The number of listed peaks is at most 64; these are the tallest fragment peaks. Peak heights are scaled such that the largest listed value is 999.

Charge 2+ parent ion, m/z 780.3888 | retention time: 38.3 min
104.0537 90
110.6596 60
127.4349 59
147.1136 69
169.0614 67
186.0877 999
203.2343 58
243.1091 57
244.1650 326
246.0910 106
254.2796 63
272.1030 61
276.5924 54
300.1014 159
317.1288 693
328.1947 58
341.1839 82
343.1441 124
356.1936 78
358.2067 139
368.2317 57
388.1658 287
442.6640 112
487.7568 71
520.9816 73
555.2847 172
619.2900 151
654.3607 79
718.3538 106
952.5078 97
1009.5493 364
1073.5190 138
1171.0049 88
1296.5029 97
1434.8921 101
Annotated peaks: 147.1136 -> y1, 244.1650 -> y2, 358.2067 -> y3, 619.2900 -> y6, 718.3538 -> y7, 186.0877 -> b2, 317.1288 -> b3, 388.1658 -> b4, 341.1839 -> y3-NH3, 654.3607 -> y7-CH4SO, 1009.5493 -> y12-CH4SO, 169.0614 -> b2-NH3, 300.1014 -> b3-NH3, 243.1091 -> GGAG internal, 246.0910 -> NM internal, 104.0537 -> Imm-M
Peptide call: ANMAVGGAGIVGGM(ox)NPK
Probability correct: 0.99
Modifications: oxidation on M14 | Molecular formula: C64H110N20O21S2 | Calculated mass: 1558.7596 Da | Precursor error: +2.2 ppm | Matched intensity: 70% | Observed mass: 1558.763 Da | Order not fixed by the main ion series: A1-N2, V5-I10, G12-M14

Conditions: Sample details: material: cell pellet. The protease here was trypsin. Analysis was carried out on Q Exactive.